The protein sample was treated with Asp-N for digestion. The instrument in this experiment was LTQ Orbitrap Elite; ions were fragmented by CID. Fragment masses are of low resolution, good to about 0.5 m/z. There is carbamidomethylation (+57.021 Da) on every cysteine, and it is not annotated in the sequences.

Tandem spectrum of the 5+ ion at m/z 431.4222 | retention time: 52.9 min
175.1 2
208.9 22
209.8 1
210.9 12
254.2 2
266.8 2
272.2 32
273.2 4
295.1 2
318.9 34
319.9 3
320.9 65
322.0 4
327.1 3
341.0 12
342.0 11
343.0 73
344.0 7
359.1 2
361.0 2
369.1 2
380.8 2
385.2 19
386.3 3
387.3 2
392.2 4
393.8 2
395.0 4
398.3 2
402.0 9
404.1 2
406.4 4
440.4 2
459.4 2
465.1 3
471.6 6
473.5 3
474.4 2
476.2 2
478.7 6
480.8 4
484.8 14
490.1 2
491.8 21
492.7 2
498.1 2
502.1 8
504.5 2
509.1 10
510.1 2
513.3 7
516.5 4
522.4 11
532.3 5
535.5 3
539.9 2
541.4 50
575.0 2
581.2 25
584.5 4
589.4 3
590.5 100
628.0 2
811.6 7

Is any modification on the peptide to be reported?
No, none to report.

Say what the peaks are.
y2 +PR (272.2); y3 +L (385.2); y4 +F (532.3); y4++ (266.8); y5 +G (589.4); b4 (513.3); b12+++ (484.8); b13+++ +L (522.4); b14+++ +G (541.4); y15+++ or b15+++ (590.5); y3 13C (386.3)

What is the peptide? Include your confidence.
* SHCKFEQPRHGSLGFLPR (prob. 0.99)

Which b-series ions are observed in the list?
b4, b12, b13 and b14.

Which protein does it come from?
Large ribosomal subunit protein uL3A (rpl301, P40372), residues 2 to 19 (other genes whose proteins hold it: 1).